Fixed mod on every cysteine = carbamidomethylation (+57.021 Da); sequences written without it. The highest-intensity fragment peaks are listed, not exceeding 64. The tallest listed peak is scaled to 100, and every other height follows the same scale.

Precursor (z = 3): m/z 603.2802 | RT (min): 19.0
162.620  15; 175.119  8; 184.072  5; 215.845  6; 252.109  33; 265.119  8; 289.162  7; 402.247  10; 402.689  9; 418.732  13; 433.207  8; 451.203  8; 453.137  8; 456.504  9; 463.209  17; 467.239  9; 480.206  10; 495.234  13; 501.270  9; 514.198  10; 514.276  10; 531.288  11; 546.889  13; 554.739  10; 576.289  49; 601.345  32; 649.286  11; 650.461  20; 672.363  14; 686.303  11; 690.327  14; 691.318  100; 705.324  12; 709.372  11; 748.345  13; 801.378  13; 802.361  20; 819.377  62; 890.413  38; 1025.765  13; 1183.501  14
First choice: HNPNINNNAQCELNR
Probability correct: 0.99
Alternative assignments: none found
Mods: only the fixed ones; Formula: C71H114N28O26S; Error: +0.4 ppm; Share of listed intensity explained: 54%; Protein match: Arf-GAP with GTPase, ANK repeat and PH domain-containing protein 3 (agap3, A0A6P6P044); Protein positions: 1281-1295; Order not fixed by the main ion series: H1-N2, P3-N4
Peak assignments:
162.620  15 ?; 175.119  8 y1+; 184.072  5 ?; 215.845  6 ?; 252.109  33 b2+; 265.119  8 ?; 289.162  7 y2+; 402.247  10 y3+; 402.689  9 b7++; 418.732  13 ?; 433.207  8 ?; 451.203  8 b8-NH3++; 453.137  8 ?; 456.504  9 ?; 463.209  17 b4+; 467.239  9 ?; 480.206  10 ?; 495.234  13 b9++; 501.270  9 ?; 514.198  10 ?; 514.276  10 ?; 531.288  11 y4+; 546.889  13 ?; 554.739  10 ?; 576.289  49 b5+; 601.345  32 ?; 649.286  11 ?; 650.461  20 ?; 672.363  14 ?; 686.303  11 ?; 690.327  14 b6+; 691.318  100 y5+; 705.324  12 ?; 709.372  11 ?; 748.345  13 ?; 801.378  13 ?; 802.361  20 ?; 819.377  62 y6+; 890.413  38 y7+; 1025.765  13 ?; 1183.501  14 ?

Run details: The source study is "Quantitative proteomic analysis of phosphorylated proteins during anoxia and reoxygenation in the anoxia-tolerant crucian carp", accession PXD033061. The analysed material came from Carassius carassius. The sample: material: brain; extract: phosphopeptides (TiO2 enrichment). Cleaved with trypsin. Instrument for these spectra: Q Exactive.